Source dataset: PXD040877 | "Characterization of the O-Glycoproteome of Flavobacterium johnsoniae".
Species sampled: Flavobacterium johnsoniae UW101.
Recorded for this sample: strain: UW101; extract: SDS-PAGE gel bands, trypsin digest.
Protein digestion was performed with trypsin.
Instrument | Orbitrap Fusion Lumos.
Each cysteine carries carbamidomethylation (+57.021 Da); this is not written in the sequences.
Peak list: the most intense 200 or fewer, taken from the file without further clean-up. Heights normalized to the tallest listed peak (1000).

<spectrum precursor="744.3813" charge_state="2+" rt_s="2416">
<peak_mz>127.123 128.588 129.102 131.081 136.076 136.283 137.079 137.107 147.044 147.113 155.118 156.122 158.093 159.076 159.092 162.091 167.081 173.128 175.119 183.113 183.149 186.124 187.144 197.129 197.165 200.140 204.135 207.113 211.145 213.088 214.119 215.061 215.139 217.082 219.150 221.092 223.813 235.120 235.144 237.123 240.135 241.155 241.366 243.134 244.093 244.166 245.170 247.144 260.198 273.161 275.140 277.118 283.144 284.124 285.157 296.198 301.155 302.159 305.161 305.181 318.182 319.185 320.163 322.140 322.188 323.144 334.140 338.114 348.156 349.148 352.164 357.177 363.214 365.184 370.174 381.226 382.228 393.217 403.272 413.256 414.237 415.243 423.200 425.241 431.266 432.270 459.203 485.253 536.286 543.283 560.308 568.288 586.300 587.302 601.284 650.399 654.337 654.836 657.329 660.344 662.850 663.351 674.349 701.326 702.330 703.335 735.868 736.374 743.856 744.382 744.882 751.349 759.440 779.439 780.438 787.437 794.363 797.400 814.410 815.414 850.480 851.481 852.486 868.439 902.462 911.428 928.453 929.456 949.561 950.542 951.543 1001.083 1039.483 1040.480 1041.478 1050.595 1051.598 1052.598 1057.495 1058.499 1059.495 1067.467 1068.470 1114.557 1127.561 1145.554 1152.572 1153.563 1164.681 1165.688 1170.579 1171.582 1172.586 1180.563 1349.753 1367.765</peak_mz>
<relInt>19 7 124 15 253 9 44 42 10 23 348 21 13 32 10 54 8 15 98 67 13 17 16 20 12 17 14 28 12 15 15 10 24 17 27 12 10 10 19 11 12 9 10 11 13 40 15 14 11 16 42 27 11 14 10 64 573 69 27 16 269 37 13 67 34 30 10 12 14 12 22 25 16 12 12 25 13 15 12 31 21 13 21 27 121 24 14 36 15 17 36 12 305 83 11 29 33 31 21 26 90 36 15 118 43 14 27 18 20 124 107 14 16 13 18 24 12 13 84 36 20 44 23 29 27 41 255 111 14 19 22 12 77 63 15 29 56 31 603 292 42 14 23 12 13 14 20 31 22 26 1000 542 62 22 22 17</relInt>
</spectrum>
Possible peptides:
1. [Delta:H(2)C(2)]-YKIENIDTYFR (prob. 0.70)
Ion assignments: 136.076 = imm(Y) | 137.079 = imm(Y) 13C | 158.093 = y1-NH3 | 162.091 = a1 | 175.119 = y1 | 215.139 = IE-CO internal | 217.082 = DT internal | 243.134 = IE internal | 244.093 = EN internal | 301.155 = b2-NH3 | 302.159 = b2-NH3 13C | 305.161 = y2-NH3 | 318.182 = b2 | 319.185 = b2 13C | 322.188 = y2 | 357.177 = IEN internal | 403.272 = a3 | 413.256 = b3-H2O | 414.237 = b3-NH3 | 415.243 = b3-NH3 13C | 431.266 = b3 | 432.270 = b3 13C | 485.253 = y3 | 543.283 = b4-NH3 | 560.308 = b4 | 568.288 = y4-H2O | 586.300 = y4 | 587.302 = y4 13C | 657.329 = b10 2+ | 674.349 = b5 | 701.326 = y5 | 702.330 = y5 13C | 703.335 = y5 13C2 | 735.868 = parent-NH3 2+ | 736.374 = parent-NH3 2+ 13C | 744.382 = parent 2+ | 744.882 = parent 2+ 13C | 759.440 = a6 | 787.437 = b6 | 814.410 = y6 | 815.414 = y6 13C | 902.462 = b7 | 911.428 = y7-NH3 | 928.453 = y7 | 929.456 = y7 13C | 1039.483 = y8-H2O | 1040.480 = y8-H2O 13C | 1041.478 = y8-H2O 13C2 | 1057.495 = y8 | 1058.499 = y8 13C | 1059.495 = y8 13C2 | 1152.572 = y9-H2O | 1153.563 = y9-NH3 | 1170.579 = y9 | 1171.582 = y9 13C | 1172.586 = y9 13C2